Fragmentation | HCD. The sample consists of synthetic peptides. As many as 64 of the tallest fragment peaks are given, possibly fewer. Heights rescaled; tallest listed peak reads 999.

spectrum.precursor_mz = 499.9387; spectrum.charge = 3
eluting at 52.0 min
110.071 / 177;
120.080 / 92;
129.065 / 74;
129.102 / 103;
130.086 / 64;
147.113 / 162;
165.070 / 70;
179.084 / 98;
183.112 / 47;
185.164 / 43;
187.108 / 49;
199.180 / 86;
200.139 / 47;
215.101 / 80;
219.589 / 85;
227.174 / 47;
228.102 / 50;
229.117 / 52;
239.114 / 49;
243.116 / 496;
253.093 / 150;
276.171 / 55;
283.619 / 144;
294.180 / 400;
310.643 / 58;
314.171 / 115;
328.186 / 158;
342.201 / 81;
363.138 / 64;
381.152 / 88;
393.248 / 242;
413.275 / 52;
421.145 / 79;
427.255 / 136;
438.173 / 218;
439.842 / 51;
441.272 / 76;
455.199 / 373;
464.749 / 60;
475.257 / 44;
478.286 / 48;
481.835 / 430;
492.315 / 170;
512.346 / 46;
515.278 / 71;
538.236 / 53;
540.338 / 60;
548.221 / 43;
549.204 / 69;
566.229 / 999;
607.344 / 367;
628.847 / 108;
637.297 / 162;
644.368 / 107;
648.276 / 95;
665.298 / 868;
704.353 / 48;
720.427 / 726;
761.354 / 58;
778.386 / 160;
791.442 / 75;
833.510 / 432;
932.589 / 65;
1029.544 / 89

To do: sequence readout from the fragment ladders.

Given a precursor m/z of 499.9387 and a charge of 3+, the neutral mass equals 1496.794 Da.

The y series is read from the C-terminus and starts from water plus a proton (19.018):
y1 147.113: +128.095 = K
y2 294.180: +147.067 = F
y3 393.248: +99.068 = V
y4 492.315: +99.067 = V
y5 607.344: +115.029 = D
y6 720.427: +113.083 = L/I
y7 833.510: +113.083 = L/I
Subtracting the last y ion from MH+: 664.29 = a stretch that the mass alone does not identify

b series, N-terminal end first, starting from the mass of a proton (1.007):
b2 253.093: +252.086 = a mass that would fit D + H
b3 381.152: +128.059 = Q
b4 438.173: +57.021 = G
b5 566.229: +128.056 = Q
b6 665.298: +99.069 = V
b7 778.386: +113.088 = L/I

These steps get as far as {252.086}QGQVLLDVVFK, leaving the gaps open. L is written for L/I.

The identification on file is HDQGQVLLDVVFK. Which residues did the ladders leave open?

HD accounts for the 252.086 gap (calc. 252.086).
The whole peptide comes to 1496.799 Da, against 1496.794 measured.

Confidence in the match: 99%
Fragment assignments:
- b5, 566.229
- b6, 665.298
- y6, 720.427
- y7, 833.510
- y2, 294.180
- y5, 607.344
- y3, 393.248
- b4, 438.173
- Imm-H, 110.071
- y4, 492.315
- y1, 147.113
- b7, 778.386
- internal LDV, 328.186
- b2, 253.093
- b5^2, 283.619
- internal LDVV, 427.255
- internal DVV, 314.171
- y1-18, 129.102
- b6-17, 648.276
- Imm-F, 120.080
- b3, 381.152
- internal LL-28, 199.180
- b4^2, 219.589
- internal LLD, 342.201
- internal DV, 215.101
- b4-17, 421.145
- internal VLLD, 441.272
- b5-17, 549.204
- y1-17, 130.086
- b3-18, 363.138
- b7-17, 761.354
- y2-18, 276.171
- a5, 538.236
- internal LD, 229.117
- internal DV-28, 187.108
- internal LL, 227.174
- b5-18, 548.221